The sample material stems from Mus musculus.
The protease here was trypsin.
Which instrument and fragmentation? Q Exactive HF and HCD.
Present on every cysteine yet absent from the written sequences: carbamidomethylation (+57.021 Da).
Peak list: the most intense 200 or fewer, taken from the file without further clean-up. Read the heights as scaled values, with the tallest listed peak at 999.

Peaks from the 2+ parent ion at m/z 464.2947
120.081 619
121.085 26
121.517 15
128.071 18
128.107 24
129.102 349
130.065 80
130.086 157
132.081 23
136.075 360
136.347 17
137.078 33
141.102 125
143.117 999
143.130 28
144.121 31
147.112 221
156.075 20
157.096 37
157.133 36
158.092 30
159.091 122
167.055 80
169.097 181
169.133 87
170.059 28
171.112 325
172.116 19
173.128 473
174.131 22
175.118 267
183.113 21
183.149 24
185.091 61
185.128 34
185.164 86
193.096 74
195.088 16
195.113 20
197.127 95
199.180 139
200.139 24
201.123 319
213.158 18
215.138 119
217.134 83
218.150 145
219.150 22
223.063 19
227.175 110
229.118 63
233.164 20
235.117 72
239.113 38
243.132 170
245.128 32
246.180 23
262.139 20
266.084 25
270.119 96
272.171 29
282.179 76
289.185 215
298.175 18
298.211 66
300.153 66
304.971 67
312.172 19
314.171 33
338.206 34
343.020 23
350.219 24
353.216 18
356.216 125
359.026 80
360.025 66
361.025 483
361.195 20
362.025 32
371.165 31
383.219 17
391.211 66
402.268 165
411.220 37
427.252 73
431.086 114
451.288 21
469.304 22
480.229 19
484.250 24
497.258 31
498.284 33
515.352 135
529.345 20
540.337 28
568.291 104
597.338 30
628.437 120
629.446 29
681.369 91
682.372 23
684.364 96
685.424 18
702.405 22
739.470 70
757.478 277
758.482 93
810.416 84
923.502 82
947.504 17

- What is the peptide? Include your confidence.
  AVELLLAAK
Confidence: 99%

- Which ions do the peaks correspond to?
  129.102 → y1-H2O
130.086 → y1-NH3
143.117 → a2
144.121 → a2 M+1
147.112 → y1
171.112 → b2
172.116 → b2 M+1
200.139 → y2-H2O
201.123 → y2-NH3
218.150 → y2
289.185 → y3
298.211 → int(LLA)
300.153 → b3
338.206 → int(ELL-H2O)
356.216 → int(ELL)
402.268 → y4
515.352 → y5
628.437 → y6
739.470 → y7-H2O
757.478 → y7
758.482 → y7 M+1

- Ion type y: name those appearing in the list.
  y1, y2, y3, y4, y5, y6 and y7.

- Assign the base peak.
  The peak at m/z 143.117 is assigned to a2, which represents the first 2 residues (AV), charge 1+, minus CO.